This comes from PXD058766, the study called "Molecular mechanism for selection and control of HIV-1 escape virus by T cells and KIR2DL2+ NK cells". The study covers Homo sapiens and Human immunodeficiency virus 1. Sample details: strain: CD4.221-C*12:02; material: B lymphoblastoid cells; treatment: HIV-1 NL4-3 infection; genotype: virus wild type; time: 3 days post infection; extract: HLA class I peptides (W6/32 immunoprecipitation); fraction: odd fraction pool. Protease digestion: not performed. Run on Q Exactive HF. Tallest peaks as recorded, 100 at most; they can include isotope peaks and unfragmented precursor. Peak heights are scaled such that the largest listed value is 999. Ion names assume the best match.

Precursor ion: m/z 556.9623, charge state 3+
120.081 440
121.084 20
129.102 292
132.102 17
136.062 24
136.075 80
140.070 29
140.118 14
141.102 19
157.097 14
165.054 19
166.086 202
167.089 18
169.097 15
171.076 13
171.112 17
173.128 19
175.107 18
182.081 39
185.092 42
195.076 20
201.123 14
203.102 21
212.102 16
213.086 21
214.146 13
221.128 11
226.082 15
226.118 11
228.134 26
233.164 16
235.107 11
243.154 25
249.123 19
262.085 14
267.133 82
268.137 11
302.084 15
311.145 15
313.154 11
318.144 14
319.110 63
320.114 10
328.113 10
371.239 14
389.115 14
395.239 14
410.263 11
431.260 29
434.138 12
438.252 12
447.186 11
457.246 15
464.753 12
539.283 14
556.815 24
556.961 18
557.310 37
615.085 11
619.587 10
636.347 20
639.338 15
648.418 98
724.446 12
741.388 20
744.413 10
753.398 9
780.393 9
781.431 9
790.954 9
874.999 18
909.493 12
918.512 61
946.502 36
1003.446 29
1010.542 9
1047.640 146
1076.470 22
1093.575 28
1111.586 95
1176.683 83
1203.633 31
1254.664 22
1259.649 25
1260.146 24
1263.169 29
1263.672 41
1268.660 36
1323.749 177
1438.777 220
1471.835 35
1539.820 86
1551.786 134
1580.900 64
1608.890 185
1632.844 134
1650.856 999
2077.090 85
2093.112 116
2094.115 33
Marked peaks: 120.081 -> immonium F, 1438.777 -> y11+, 1323.749 -> y10+, 1047.640 -> y8+, 1551.786 -> b12+, 648.418 -> y5+, 1539.820 -> y12+, 1176.683 -> y9+, 1003.446 -> b8-H2O+, 203.102 -> a2+, 213.086 -> b2-H2O+, 121.084 -> immonium F 13C, 173.128 -> y3++, 556.961 -> parent+++, 328.113 -> b3-H2O+
Ranked matches:
1. ETDFEKRDFRKVV	99%
Formula: C74H117N21O23; Mass error: +1.2 ppm; Intensity explained: 29%; Protein's organism: Homo sapiens; Measured neutral mass: 1667.865 Da; Stretches of unproven order: K6-D8, F9-R10, K11-V12